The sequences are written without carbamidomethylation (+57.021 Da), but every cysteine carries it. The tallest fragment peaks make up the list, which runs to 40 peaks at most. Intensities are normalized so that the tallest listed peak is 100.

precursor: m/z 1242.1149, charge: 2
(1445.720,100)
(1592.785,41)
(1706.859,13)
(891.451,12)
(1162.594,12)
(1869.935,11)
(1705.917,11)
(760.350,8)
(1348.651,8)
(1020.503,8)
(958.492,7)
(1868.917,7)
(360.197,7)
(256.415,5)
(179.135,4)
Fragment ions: 360.197 y3 +ANR, 958.492 y9, 1162.594 y11 +GF, 1348.651 y12 +W, 1445.720 y13 +P, 1592.785 y14 +F, 1868.917 y16 +YL, 891.451 b8, 760.350 b7-H2O, 1020.503 b9-H2O, 1869.935 y16 13C
Sequence: GTIDVEYLFPWGFGELEGIANR
Probability correct: 0.90
Runners-up: none
Calculated mass: 2482.2169 Da; Share of listed intensity explained: 87%; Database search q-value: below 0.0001; Taxon: Ferrimicrobium acidiphilum; Measured neutral mass: 2482.215 Da

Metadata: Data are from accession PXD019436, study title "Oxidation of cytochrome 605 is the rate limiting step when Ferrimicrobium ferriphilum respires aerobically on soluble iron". Taxon: Ferrimicrobium acidiphilum DSM 19497. Recorded for this sample: strain: DSM 19497; material: cells. The protease here was trypsin. Spectra from Orbitrap Fusion, fragmentation method HCD.